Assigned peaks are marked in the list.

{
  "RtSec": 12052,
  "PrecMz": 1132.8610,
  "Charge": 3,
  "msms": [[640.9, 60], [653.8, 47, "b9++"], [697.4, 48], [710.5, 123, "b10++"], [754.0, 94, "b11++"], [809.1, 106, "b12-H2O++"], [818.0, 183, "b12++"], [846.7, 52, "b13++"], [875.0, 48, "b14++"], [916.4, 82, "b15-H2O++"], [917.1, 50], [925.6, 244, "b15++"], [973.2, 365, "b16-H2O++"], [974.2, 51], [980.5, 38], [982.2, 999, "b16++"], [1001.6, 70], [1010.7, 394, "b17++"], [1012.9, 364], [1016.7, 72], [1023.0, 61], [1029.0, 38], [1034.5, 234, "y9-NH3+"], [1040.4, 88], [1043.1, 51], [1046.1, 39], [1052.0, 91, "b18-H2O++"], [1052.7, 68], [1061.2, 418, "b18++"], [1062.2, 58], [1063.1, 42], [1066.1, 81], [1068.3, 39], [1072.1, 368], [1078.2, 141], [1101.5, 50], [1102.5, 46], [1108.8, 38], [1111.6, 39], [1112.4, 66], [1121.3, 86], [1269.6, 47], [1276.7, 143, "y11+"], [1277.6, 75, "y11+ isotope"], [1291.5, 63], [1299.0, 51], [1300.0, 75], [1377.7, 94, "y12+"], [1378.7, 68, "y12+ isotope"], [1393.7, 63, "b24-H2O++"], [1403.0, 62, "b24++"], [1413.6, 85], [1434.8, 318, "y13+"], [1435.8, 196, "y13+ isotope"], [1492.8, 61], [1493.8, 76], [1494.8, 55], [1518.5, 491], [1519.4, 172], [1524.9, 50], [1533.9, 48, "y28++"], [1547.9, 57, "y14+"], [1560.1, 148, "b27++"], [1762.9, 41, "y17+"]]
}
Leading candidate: (tmt)-TFHEASEDC(cam)ISQGGTLGTPQSELENEALF [90%]
Formula: C142[13C]4H223N36[15N]O54S; Error: -1.6 ppm; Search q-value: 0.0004; Neutral mass: 3395.561 Da; Cleavage: one end was not made by the enzyme

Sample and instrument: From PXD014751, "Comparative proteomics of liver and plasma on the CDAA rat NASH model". The sample derives from Rattus norvegicus. Sample details: strain: Han Wistar (RjHan:WI); time: 12 weeks on diet; diet: CDAA and CSAA animals mixed in one TMT plex. Protein digestion was performed with trypsin. Which instrument and fragmentation? Orbitrap Fusion Lumos and CID. MS2 resolution: low (0.5 m/z tolerance).